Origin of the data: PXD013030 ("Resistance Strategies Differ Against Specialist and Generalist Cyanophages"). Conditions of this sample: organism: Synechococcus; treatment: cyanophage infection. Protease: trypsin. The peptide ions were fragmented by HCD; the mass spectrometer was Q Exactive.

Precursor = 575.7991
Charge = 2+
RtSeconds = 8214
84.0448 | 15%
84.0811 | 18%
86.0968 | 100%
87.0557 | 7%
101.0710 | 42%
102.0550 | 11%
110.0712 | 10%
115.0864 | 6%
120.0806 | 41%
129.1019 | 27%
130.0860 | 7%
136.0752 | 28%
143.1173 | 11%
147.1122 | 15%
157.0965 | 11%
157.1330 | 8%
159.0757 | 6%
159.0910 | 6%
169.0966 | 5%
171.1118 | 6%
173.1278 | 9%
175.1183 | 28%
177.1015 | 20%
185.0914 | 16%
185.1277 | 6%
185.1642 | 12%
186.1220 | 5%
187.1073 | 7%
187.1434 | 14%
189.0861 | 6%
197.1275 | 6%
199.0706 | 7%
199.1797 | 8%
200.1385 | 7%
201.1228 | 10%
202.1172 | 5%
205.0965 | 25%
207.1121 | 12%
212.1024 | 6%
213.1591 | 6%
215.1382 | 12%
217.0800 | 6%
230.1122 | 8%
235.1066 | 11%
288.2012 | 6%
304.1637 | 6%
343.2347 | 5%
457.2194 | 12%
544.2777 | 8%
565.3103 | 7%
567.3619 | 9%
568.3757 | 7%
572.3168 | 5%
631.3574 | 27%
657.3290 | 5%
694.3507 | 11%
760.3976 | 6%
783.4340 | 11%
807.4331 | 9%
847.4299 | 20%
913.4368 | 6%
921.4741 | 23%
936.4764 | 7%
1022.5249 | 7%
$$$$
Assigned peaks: 84.04 -> immonium E-H2O; 86.10 -> immonium L/I; 102.06 -> immonium E; 120.08 -> immonium F; 175.12 -> y1; 177.10 -> a2; 205.10 -> b2; 304.16 -> b3; 567.36 -> y5-CH4SO; 631.36 -> y5; 760.40 -> y6; 783.43 -> y7-CH4SO; 847.43 -> y7
Call: GFVSEPLM[Oxidation]VR, near certain, 99%
Mods: oxidation on M8; Chemical formula: C51H83N13O15S; Calculated monoisotopic mass: 1149.5852 Da; Error: -1.4 ppm; Explained intensity: 38%; Backbone bonds with an ion: 5 of 9